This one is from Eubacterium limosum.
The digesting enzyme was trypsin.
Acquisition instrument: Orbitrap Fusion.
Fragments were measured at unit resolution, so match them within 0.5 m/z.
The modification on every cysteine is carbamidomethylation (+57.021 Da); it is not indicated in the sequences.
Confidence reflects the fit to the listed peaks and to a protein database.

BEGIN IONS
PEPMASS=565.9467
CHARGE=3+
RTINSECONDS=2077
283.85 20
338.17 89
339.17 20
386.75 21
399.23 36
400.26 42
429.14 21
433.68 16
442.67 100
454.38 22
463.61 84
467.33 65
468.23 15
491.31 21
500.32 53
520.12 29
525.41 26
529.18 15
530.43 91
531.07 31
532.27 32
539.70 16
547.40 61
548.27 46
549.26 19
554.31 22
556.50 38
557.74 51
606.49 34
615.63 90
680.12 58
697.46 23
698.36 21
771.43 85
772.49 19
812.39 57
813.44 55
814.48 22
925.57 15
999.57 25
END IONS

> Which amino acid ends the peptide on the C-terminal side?
Arginine (R).

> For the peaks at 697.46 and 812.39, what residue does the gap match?
Delta = 114.93; match: aspartate (D) (residue mass 115.03).

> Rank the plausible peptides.
DKGEDLLIDMVEYR
Chance of being right: 99%

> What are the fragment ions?
283.85 (y4++) | 338.17 (y2) | 433.68 (b8-H2O++) | 442.67 (b8++) | 454.38 (y7-H2O++) | 463.61 (y7++) | 467.33 (y3) | 468.23 (y3 13C) | 491.31 (b9-H2O++) | 500.32 (b9++) | 520.12 (y8++) | 606.49 (b11-H2O++) | 615.63 (b11++) | 680.12 (b12++) | 697.46 (y5) | 771.43 (b7) | 772.49 (b7 13C) | 812.39 (y6) | 925.57 (y7) | 999.57 (b9)

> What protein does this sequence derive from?
TetR family transcriptional regulator (B2M23_03705, A0AAC9QS25), residues 81 to 94.

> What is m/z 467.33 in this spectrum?
Ion y3 is the peak at m/z 467.33: the last 3 residues (EYR), charge 1+.